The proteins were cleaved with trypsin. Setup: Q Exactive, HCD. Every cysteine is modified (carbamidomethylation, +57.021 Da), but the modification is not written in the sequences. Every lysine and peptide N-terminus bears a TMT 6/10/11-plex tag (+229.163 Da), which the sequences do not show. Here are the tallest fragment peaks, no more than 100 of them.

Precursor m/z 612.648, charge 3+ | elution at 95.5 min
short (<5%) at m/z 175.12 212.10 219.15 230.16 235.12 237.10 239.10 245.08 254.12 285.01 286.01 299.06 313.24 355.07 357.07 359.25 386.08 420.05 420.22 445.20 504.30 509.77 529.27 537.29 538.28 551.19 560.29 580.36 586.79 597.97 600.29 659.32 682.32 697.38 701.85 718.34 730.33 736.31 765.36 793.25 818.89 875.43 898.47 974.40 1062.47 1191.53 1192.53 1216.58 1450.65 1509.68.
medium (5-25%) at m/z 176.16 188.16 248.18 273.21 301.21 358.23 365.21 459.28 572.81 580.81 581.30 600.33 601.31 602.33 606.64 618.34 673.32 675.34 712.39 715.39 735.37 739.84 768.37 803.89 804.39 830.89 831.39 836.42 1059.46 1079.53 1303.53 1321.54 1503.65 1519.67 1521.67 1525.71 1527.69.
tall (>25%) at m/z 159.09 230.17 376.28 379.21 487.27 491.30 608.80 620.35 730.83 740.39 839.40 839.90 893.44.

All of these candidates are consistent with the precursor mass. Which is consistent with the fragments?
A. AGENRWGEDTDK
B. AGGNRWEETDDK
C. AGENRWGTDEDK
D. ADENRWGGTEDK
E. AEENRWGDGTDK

AGENRWGTDEDK (C). Matched fragment ions of the b and y series: 14 for A, 8 for B, 17 for C, 10 for D and 6 for E.

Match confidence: 99%
Labelled peaks:
159.09 immonium W
230.17 whole tag
245.08 internal-DE
273.21 a1
301.21 b1
358.23 b2
359.25 y1-17
376.28 y1
379.21 b5^2
459.28 a3
487.27 b3
491.30 y2
600.29 b9-17^2
601.31 b4
602.33 y3-18
606.64 precursor-18^3
608.80 b9^2
620.35 y3
673.32 b10^2
675.34 y9^2
718.34 y4-17
730.83 b11^2
735.37 y4
740.39 b5-17
768.37 y11^2
836.42 y5
875.43 y6-18
893.44 y6
1079.53 y7